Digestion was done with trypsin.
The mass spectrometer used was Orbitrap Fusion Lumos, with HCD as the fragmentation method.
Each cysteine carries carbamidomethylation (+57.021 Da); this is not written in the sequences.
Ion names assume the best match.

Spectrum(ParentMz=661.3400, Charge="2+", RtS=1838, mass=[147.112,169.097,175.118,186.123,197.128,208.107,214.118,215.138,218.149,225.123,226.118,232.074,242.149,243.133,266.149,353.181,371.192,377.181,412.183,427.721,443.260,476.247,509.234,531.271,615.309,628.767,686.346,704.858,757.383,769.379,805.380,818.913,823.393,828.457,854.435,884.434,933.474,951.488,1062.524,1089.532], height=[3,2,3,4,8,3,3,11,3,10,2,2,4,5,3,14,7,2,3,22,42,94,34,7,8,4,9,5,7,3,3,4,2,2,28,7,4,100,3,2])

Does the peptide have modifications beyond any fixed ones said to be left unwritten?
Nope.

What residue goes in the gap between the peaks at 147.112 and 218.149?
A gap of 71.037 fits alanine (A), residue mass 71.037.

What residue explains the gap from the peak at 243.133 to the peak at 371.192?
A difference of 128.059 is observed; it matches glutamine (Q), residue mass 128.059.

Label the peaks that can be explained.
y1 +K at 147.112 | y2 +A at 218.149 | y4 +PQ at 443.260 | y6 +GD at 615.309 | y7 +A at 686.346 | y8 +A at 757.383 | y9 +P at 854.435 | y9++ at 427.721 | y10 +P at 951.488 | y10++ at 476.247 | b2 +EL at 243.133 | b3 +Q at 371.192 | y10-H2O at 933.474 | y11-NH3 at 1062.524 | y11-H2O++ at 531.271 | b2-H2O at 225.123 | b3-H2O at 353.181 | a2 at 215.138 | int PA at 169.097 | int QP at 226.118 | int LQ at 242.149 | int PPA at 266.149 | int DPQA at 412.183 | int PPAAGD at 509.234

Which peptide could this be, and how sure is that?
ELQPPAAGDPQAK
Probability: 99%
Could also be: -

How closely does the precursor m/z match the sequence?
The theoretical value, m/z 661.3410, yields a relative error of -1.5 ppm.